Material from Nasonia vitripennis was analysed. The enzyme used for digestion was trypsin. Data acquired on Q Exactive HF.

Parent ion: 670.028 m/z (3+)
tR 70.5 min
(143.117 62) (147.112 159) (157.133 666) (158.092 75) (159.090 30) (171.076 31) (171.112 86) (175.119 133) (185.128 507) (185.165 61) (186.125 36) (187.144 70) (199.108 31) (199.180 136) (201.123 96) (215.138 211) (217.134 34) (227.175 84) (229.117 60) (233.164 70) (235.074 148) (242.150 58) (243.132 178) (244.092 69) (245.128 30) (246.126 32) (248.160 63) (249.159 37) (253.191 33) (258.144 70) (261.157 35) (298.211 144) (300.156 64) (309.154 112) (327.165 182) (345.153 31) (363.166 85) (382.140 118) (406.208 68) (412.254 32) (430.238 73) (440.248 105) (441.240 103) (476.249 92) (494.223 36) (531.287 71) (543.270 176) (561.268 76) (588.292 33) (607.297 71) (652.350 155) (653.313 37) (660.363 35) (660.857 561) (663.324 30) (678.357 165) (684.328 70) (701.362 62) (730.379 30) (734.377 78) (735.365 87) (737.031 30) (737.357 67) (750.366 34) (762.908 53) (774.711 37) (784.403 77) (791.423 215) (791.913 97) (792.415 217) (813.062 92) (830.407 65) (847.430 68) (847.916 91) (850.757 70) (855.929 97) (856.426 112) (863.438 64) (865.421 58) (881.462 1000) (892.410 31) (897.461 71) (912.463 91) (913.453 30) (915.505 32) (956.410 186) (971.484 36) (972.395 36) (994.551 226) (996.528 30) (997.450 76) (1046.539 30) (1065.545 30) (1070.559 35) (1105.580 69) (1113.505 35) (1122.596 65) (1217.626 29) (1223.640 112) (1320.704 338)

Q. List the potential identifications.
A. AIIEGGFPTQLPLQHMQK, probability 99%

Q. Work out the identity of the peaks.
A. 147.11 is y1, 157.13 is a2, 171.11 is internal-PT-CO, 185.13 is b2, 199.11 is internal-PT, 199.18 is internal-II-CO, 215.14 is internal-IE-CO, 217.13 is internal-FP-CO, 227.18 is internal-II, 242.15 is internal-QL, 243.13 is internal-IE, 244.09 is internal-EGG, 245.13 is internal-FP, 258.14 is y2-NH3, 298.21 is b3, 300.16 is internal-IEG, 309.15 is internal-PTQ-H2O, 327.17 is internal-PTQ, 406.21 is y3, 440.25 is internal-PTQL, 441.24 is y7++, 543.27 is y4, 607.30 is internal-PLQHM, 652.35 is y11-NH3++, 660.86 is y11++, 762.91 is y13++, 784.40 is y6, 791.42 is y14++, 847.43 is y15-NH3++, 855.93 is y15++, 856.43 is y15++ isotope, 881.46 is y7, 912.46 is y16++, 994.55 is y8, 996.53 is b10-H2O, 1105.58 is y9-NH3, 1122.60 is y9, 1223.64 is y10, 1320.70 is y11

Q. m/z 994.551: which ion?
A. m/z 994.551 is identified as y8, representing the last 8 residues (LPLQHMQK), charge 1+.

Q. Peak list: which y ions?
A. y1, y3, y4, y6, y7, y8, y9, y10, y11, y13, y14, y15 and y16.

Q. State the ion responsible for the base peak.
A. m/z: 881.462 | Ion: y7 | Description: the last 7 residues (PLQHMQK), charge 1+